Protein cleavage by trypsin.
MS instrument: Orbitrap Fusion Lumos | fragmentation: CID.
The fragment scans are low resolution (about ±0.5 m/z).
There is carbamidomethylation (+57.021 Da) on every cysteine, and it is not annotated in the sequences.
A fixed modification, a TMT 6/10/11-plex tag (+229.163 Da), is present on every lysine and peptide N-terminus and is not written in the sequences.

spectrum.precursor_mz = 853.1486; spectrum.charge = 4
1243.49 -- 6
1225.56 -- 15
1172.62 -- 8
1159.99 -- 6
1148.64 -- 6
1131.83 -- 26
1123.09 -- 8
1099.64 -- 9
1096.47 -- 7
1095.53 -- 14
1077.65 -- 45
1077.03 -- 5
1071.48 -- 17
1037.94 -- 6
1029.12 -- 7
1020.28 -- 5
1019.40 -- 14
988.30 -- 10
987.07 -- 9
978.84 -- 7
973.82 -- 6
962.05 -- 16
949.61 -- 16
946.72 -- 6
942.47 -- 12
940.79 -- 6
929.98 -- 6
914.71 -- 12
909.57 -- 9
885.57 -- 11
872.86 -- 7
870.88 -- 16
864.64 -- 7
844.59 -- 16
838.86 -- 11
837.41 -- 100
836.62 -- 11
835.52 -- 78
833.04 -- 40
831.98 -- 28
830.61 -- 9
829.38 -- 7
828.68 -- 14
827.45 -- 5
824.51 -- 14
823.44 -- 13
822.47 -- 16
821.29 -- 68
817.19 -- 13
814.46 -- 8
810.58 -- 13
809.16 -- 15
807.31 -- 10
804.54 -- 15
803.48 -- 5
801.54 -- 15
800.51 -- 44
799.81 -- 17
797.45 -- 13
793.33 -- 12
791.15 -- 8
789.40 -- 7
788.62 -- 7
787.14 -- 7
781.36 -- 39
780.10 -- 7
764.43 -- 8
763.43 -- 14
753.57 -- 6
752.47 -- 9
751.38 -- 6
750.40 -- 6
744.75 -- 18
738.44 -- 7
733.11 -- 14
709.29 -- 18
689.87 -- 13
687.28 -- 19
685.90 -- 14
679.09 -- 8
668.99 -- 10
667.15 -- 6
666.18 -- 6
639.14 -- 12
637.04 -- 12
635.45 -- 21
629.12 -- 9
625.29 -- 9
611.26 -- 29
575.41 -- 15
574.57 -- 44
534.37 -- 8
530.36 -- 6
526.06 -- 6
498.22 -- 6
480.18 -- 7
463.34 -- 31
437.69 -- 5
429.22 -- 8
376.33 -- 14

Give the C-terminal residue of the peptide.
K, that is, lysine.

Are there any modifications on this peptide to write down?
Yes, it is modified: oxidation on M5 and oxidation on M8.

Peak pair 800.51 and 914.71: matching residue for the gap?
A difference of 114.20 is observed; it matches asparagine (N), residue mass 114.04.

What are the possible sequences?
TDSGM[Oxidation]HAM[Oxidation]EDQESLENPGAPHNPEPTK [firm, 99%]

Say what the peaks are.
376.33 -> y1, 574.57 -> y3, 800.51 -> y5, 914.71 -> y6, 1148.64 -> y8, 809.16 -> y13++, 437.69 -> b6++, 611.26 -> b9++, 668.99 -> b10++, 797.45 -> b12++, 962.05 -> b15++, 833.04 -> b21+++, 575.41 -> y3 isotope, 801.54 -> y5 isotope

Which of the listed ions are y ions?
y1, y3, y5, y6, y8 and y13.